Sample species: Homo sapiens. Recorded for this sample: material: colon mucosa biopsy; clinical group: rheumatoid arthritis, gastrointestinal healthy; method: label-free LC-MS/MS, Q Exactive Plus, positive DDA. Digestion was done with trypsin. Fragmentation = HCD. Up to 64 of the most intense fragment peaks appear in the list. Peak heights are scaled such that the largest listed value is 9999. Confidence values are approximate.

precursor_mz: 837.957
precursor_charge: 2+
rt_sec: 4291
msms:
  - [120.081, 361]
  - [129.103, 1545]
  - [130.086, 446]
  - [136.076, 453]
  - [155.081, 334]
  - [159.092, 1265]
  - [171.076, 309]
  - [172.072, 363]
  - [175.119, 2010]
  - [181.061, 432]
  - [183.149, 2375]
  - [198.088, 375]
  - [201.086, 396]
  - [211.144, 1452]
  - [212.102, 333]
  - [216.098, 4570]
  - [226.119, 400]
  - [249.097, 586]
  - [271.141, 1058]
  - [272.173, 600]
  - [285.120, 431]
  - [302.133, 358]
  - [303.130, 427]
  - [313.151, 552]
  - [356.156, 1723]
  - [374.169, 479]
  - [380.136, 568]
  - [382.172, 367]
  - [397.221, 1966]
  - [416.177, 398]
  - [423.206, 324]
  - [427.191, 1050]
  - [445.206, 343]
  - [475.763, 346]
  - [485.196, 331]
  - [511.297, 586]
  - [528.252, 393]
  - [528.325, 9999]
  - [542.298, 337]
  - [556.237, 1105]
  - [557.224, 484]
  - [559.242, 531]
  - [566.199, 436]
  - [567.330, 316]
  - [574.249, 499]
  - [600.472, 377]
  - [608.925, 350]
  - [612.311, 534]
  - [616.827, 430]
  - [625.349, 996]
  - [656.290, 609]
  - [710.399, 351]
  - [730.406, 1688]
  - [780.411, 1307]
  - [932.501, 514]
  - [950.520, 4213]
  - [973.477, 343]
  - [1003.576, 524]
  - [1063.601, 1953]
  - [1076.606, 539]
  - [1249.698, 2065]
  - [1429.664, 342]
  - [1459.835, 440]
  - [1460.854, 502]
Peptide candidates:
1. SQPIWIGLHDPQKR (prob. 99%)
Elemental formula: C76H119N23O20
Monoisotopic mass: 1673.9002 Da
Intensity explained: 65%
Bond coverage: 8 of 13
Taxon: Homo sapiens
Residues whose order the peaks leave open: S1-Q2, G7-L8, H9-D10, P11-K13
Ion assignments: 159.092 immonium W; 175.119 y1; 183.149 internal-PI-CO; 198.088 b2-H2O; 211.144 internal-PI; 216.098 b2; 226.119 internal-QP; 313.151 b3; 397.221 internal-PIW; 475.763 y8^2; 511.297 y4-NH3; 528.325 y4; 567.330 internal-PIWIG; 612.311 b5; 616.827 y10-NH3^2; 625.349 y10^2; 730.406 y12^2; 780.411 y6; 932.501 y8-H2O; 950.520 y8; 1063.601 y9; 1249.698 y10; 1459.835 y12